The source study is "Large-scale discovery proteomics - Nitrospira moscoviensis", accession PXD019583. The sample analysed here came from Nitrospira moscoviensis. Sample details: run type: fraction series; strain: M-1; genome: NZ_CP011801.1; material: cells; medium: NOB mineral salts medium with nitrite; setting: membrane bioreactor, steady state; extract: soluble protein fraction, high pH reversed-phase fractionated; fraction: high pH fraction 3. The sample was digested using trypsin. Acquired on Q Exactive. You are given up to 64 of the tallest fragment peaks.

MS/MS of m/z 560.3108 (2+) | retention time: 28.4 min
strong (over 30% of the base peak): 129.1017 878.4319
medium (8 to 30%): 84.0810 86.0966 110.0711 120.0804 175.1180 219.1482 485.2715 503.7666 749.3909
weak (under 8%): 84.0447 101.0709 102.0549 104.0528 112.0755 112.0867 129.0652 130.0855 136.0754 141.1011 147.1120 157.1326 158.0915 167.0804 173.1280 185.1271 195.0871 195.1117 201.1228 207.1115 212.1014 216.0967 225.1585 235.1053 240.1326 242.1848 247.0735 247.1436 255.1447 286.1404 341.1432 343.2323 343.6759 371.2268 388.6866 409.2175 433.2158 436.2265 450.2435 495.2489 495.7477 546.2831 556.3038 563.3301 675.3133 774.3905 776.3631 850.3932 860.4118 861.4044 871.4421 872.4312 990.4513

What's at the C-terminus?
Arginine (R).

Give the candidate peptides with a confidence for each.
IKEGEIFQR
Certainty: 99%

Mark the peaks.
84.0447: imm. E-H2O, 84.0810: imm. K-NH3, 86.0966: imm. L/I, 101.0709: imm. Q, 102.0549: imm. E, 112.0867: imm. R-NH3, 120.0804: imm. F, 158.0915: y1-NH3, 175.1180: y1, 225.1585: b2-NH3, 242.1848: b2, 343.2323: a3, 371.2268: b3, 433.2158: y3-NH3, 450.2435: y3, 495.2489: y8-NH3(2+), 495.7477: y8-NH3(2+)+i, 503.7666: y8(2+), 563.3301: y4, 749.3909: y6, 861.4044: y7-NH3, 878.4319: y7